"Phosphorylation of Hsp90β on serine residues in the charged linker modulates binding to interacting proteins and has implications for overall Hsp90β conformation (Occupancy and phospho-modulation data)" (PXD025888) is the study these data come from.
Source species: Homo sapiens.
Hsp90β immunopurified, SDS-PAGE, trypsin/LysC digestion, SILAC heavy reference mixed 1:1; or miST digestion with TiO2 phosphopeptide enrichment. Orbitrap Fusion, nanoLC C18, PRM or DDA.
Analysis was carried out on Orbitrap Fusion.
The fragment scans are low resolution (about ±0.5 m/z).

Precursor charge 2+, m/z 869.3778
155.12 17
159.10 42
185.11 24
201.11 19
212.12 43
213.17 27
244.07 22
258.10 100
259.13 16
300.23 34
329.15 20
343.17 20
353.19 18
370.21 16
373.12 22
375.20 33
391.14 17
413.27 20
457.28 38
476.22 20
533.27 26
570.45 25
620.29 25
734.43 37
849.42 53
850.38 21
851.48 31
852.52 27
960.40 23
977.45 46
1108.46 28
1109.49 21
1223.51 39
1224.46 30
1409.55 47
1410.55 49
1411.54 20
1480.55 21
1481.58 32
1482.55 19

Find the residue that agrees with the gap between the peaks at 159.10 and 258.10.
The residue matching the gap of 99.00 is valine (V), residue mass 99.07.

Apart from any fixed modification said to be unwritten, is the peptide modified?
Yep: a heavy SILAC label on K17.

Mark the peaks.
y1 +K(+8.01) 155.12
y2 +G 212.12
y3 +Y 375.20
y4 +T 476.22
y5 +G 533.27
y6 +S 620.29
y7 +N 734.43
y8 +D 849.42
y9 +Q 977.45
y10 +M 1108.46
y11 +D 1223.51
y13 +GE 1409.55
y14 +A 1480.55
b2 +TG 159.10
b3 +V 258.10
b4 +A 329.15
y9-NH3 960.40
y8 isotope 850.38
y10 isotope 1109.49
y11 isotope 1224.46
y13 isotope 1410.55

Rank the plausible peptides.
1. TGVAGEDMQDNSGTYGK(+8.01)	99%

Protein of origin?
Protein kinase C delta type (PRKCD, Q05655), residues 320 to 336.

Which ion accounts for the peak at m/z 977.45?
m/z 977.45 represents y9, namely the last 9 residues (QDNSGTYGK), charge 1+.

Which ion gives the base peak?
m/z 258.10 = b3; the first 3 residues (TGV), charge 1+.